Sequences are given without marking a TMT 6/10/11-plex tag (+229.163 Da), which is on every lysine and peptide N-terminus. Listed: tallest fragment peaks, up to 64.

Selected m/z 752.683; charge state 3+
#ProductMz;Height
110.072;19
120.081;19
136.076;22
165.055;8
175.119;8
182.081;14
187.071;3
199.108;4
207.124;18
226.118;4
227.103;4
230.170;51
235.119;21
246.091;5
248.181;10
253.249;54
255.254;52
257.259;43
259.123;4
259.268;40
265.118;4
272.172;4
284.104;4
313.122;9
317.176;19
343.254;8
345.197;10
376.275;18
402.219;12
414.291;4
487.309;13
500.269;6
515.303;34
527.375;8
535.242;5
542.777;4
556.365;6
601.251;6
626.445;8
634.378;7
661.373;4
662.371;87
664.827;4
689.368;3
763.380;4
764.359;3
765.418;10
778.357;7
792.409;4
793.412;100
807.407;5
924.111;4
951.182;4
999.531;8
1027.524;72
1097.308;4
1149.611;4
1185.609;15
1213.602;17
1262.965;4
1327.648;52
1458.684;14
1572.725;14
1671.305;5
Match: DGIFMPHWNMNANSVMY
ID confidence: 99%
Molecular formula: C98[13C]4H147N24[15N]O27S3 | Monoisotopic mass: 2255.0165 Da | Matched intensity: 63% | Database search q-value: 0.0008 | Organism: Pisum sativum | Neutral mass: 2255.027 Da | Specificity: one end was not made by the enzyme
Labelled peaks:
m/z 182.081: y1
m/z 313.122: y2
m/z 345.197: b1
m/z 402.219: b2
m/z 515.303: b3
m/z 662.371: b4
m/z 793.412: b5
m/z 1027.524: b7
m/z 1213.602: b8
m/z 1327.648: b9
m/z 1458.684: b10
m/z 1572.725: b11
m/z 778.357: b11-NH3++
m/z 487.309: a3
m/z 634.378: a4
m/z 765.418: a5
m/z 999.531: a7
m/z 1185.609: a8
m/z 207.124: internal PH-CO
m/z 235.119: internal PH
m/z 246.091: internal NM
m/z 535.242: internal PHWN
m/z 110.072: imm. H
m/z 120.081: imm. F
m/z 136.076: imm. Y
m/z 230.170: whole tag

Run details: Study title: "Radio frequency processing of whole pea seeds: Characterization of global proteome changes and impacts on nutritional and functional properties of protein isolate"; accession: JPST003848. Organism: Lathyrus oleraceus subsp. oleraceus. Sample details: material: seed protein isolate. The peptides come from proteins digested with trypsin. The measurements were made on Q Exactive.